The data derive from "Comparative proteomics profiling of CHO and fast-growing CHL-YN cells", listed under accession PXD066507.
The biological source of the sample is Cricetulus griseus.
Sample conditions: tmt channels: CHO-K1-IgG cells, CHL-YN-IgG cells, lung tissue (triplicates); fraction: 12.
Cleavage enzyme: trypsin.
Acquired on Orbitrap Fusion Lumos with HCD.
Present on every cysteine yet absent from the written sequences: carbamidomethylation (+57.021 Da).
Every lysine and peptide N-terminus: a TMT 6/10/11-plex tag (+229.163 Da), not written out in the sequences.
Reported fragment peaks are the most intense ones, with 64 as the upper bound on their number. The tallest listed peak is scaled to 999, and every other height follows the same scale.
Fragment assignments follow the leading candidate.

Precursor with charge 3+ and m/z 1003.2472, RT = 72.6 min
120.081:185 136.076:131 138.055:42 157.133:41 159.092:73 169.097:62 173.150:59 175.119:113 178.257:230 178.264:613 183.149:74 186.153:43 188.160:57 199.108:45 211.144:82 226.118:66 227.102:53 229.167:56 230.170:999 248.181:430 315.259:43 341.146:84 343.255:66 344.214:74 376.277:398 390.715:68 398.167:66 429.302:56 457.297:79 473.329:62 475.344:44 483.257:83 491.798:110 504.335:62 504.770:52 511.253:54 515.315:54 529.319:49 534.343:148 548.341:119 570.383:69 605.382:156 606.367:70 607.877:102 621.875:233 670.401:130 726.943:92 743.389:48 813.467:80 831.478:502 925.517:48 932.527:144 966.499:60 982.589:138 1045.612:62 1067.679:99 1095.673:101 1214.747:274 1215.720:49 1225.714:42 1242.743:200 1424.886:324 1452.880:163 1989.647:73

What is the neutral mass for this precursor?
Computed: 3006.720 Da. Method: (m/z − 1.00728) × 3.

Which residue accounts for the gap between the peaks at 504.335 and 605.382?
A difference of 101.047 is observed; it matches threonine (T), residue mass 101.048.

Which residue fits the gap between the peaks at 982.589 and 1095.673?
The separation is 113.084, consistent with leucine or isoleucine (L/I) at residue mass 113.084.

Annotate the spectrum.
120.081: Imm-F
226.118: int(PAG)
230.170: intact tag
341.146: int(PAGD)
376.277: y1
398.167: int(PAGDG)
491.798: b7²⁺
504.335: y2
511.253: int(PAGDGL)
515.315: b2
548.341: b8²⁺
605.382: y3
621.875: b9²⁺
670.401: b10²⁺
726.943: b11²⁺
813.467: y5-H2O
831.478: y5
925.517: b16²⁺
932.527: y6
982.589: b7
1045.612: y7
1067.679: a8
1095.673: b8
1214.747: a9
1215.720: y9
1225.714: b9-NH3
1242.743: b9
1424.886: a11
1452.880: b11

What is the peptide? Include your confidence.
{"ERPISLGIFPLPAGDGLLTPETQK": "very strong, 99%"}